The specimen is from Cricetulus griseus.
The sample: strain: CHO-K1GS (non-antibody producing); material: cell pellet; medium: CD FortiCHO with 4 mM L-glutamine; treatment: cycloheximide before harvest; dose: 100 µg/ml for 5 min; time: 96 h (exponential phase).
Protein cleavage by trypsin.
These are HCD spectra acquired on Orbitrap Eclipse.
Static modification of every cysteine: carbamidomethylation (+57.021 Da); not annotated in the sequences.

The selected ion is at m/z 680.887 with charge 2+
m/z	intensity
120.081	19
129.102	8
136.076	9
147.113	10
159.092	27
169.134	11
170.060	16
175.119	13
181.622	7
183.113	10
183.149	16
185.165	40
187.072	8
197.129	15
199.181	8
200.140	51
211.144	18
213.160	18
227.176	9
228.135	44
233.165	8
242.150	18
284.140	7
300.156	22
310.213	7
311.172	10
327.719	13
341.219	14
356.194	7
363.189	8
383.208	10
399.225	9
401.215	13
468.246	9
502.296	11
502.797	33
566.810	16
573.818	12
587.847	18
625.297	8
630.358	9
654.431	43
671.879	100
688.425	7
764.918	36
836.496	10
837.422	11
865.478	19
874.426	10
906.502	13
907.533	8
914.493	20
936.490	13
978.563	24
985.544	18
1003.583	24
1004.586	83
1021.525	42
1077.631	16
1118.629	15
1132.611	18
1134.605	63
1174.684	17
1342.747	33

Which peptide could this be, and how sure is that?
WPVLGQLVFSSK
Est. probability: 0.99
Alternatives: n/a

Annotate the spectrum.
F immonium 120.08, y1-H2O 129.10, y1 147.11, W immonium 159.09, b2 284.14, internal-PVL 310.21, internal-QLV 341.22, b3 383.21, y4 468.25, y11^2 587.85, p-H2O^2 671.88, y8 865.48, y9 978.56, y10 1077.63, y11 1174.68
Likely also present: VLGELWPLFGGQLTKPER/3 at m/z 680.72, with y1 175.12, b2 213.16, b4 399.23, y3 401.22, y5 630.36, y9 985.54, y10 1132.61, y12 1342.75